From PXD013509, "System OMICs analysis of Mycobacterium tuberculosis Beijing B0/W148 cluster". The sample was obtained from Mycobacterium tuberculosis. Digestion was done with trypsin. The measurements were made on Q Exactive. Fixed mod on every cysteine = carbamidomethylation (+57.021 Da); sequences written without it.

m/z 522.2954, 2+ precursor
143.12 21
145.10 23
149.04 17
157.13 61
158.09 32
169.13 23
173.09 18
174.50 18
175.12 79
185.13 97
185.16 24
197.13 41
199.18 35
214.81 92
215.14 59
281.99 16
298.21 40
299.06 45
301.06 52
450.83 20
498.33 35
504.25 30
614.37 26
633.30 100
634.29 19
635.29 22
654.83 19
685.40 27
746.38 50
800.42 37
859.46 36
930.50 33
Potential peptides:
  IALIESQGGR (99%)
Monoisotopic mass: 1042.5771 Da
Precursor error: -0.8 ppm
Bond coverage: 6 of 9
Species: Mycobacterium tuberculosis
Matched peaks:
633.30	y6
185.13	b2
175.12	y1
157.13	a2
746.38	y7
298.21	b3
859.46	y8
930.50	y9
158.09	y1-NH3
504.25	y5